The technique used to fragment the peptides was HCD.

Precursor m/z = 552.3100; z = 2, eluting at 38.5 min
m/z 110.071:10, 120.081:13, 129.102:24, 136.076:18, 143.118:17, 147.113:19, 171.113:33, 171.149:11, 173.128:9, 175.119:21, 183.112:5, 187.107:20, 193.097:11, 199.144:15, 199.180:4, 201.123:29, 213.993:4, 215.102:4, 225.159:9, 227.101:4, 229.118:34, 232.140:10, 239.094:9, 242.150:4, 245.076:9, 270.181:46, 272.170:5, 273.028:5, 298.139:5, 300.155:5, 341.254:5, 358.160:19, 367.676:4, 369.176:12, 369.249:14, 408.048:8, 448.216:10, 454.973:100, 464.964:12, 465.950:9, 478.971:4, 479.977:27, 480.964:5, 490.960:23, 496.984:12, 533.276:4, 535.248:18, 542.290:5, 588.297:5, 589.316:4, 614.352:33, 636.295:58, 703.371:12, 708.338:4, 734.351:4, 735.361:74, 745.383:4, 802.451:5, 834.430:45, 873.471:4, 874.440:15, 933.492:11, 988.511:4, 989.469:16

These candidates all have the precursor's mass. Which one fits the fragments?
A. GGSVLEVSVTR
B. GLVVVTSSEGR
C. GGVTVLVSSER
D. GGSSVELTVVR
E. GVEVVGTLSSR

Final answer: B, GLVVVTSSEGR.

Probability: 99%
Matched peaks: 143.12 (a2) | 171.11 (b2) | 175.12 (y1) | 232.14 (y2) | 270.18 (b3) | 341.25 (a4) | 369.25 (b4) | 448.22 (y4) | 535.25 (y5) | 636.30 (y6) | 735.36 (y7) | 834.43 (y8) | 933.49 (y9)